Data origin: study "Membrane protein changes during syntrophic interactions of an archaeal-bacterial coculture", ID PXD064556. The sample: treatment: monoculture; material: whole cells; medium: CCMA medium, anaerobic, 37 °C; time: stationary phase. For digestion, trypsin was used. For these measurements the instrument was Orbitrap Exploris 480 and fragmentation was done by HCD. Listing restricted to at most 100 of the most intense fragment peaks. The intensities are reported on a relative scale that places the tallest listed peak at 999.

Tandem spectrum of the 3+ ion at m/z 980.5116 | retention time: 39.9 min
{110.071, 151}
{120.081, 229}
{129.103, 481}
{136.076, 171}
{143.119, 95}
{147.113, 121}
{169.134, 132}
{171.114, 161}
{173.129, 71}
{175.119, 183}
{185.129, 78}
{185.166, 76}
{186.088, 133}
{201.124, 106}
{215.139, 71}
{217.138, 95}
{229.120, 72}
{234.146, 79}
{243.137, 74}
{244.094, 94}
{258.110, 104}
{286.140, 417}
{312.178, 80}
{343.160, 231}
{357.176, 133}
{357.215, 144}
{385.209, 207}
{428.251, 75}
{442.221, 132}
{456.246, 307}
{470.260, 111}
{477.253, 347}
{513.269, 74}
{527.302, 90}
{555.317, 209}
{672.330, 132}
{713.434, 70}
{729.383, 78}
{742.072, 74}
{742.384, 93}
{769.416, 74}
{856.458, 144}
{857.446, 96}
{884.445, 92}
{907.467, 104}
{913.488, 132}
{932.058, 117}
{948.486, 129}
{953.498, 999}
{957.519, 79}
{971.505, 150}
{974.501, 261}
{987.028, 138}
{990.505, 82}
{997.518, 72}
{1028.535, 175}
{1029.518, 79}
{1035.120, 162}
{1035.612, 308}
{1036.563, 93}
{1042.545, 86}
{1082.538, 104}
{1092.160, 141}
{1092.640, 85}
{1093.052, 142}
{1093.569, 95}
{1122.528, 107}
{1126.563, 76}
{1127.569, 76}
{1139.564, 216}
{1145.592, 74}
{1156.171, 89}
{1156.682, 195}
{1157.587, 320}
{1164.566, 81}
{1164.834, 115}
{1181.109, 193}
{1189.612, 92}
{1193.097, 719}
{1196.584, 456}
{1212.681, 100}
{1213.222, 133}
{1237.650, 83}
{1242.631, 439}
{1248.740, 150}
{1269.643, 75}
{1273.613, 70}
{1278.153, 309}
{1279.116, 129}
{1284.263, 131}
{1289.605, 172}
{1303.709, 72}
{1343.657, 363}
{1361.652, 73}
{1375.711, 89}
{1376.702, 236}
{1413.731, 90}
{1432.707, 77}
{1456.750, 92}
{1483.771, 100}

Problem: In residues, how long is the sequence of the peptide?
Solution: Peptide length = 28 residues.

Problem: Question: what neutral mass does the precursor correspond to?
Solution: Neutral mass = 3 × (m/z − 1.00728) = 2938.513 Da.

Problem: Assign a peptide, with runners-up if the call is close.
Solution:
- IGDVAVAEELEKTGAIFGGEPSGTWIHR | 0.90

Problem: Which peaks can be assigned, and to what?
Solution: 110.071 = immonium H, 120.081 = immonium F, 143.119 = a2, 171.114 = b2, 175.119 = y1, 185.129 = int AI, 244.094 = int GGE, 286.140 = b3, 312.178 = y2, 343.160 = int GDVA, 357.215 = a4, 385.209 = b4, 428.251 = a5, 456.246 = b5, 477.253 = y8^2, 555.317 = b6, 672.330 = y12^2, 742.384 = b15^2, 769.416 = y6, 884.445 = b9, 907.467 = y17^2, 953.498 = y8, 974.501 = parent-H2O^3, 997.518 = b10, 1028.535 = y19^2, 1042.545 = b21^2, 1082.538 = y9, 1093.052 = y20^2, 1122.528 = y10-NH3, 1126.563 = b11, 1127.569 = b11 iso1, 1139.564 = y10, 1157.587 = y21^2, 1193.097 = y22^2, 1196.584 = y11, 1237.650 = b12-NH3, 1242.631 = y23^2, 1269.643 = y24-NH3^2, 1278.153 = y24^2, 1343.657 = y12, 1376.702 = y26-NH3^2, 1456.750 = y13, 1483.771 = b15

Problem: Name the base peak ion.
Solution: The peak at m/z 953.498 comes from y8, that is, the last 8 residues (PSGTWIHR), charge 1+.